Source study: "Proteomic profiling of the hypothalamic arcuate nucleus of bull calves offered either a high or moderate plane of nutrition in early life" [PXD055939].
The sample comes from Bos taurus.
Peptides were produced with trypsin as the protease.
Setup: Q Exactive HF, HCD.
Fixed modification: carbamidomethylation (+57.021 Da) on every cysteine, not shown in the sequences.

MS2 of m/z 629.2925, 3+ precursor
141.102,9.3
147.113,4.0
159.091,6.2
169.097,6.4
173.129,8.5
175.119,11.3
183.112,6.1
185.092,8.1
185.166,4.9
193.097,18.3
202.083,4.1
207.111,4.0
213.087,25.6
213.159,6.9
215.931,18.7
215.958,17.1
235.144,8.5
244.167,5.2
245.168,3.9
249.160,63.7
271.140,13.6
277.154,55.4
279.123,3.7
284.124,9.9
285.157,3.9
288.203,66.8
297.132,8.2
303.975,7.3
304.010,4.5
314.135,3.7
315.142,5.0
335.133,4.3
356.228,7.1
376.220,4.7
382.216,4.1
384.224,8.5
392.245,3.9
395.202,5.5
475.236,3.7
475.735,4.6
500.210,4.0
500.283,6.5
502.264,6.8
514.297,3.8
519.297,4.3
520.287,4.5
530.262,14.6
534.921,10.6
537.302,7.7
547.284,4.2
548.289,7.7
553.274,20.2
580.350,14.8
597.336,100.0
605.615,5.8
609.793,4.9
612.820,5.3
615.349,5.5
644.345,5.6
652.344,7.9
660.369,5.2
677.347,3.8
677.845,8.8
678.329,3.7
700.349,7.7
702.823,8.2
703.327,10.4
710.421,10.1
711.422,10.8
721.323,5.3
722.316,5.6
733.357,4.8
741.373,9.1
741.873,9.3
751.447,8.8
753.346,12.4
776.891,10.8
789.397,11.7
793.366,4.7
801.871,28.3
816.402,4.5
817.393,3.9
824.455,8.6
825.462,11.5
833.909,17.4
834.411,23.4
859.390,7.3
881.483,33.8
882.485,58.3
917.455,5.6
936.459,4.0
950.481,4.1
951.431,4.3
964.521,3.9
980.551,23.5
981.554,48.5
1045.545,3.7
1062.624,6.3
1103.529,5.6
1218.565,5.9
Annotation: 175.119 is y1 | 395.202 is y3 | 553.274 is y5 | 652.344 is y6 | 789.397 is y7 | 917.455 is y8 | 1103.529 is y9 | 1218.565 is y10 | 609.793 is y10++ | 702.823 is y11++ | 753.346 is y12++ | 801.871 is y13++ | 534.921 is y13+++ | 859.390 is y14++ | 605.615 is y15+++ | 169.097 is b2 | 284.124 is b3 | 793.366 is y13-NH3++ | 141.102 is a2 | 159.091 is immonium W | 703.327 is y11++ isotope
Candidate sequences:
  APDPTWDWQHVGTGYR (fairly confident)
PTMs: none
Formula: C86H116N24O25
Theoretical neutral mass: 1884.8543 Da
Bond coverage: 13 of 15
From protein: Nucleolar protein 3 (NOL3, F1MVS4)
Position in protein: 86-101
Measured neutral mass: 1884.856 Da
Order not shown by the fragments: G12-T13, G14-Y15
Likely also present: IYVGNLPPDIR (2+, m/z 628.85): 277.154 is b2 | 288.203 is y2 | 376.220 is b3 | 500.283 is y4 | 547.284 is b5 | 597.336 is y5 | 660.369 is b6 | 710.421 is y6 | 881.483 is y8 | 980.551 is y9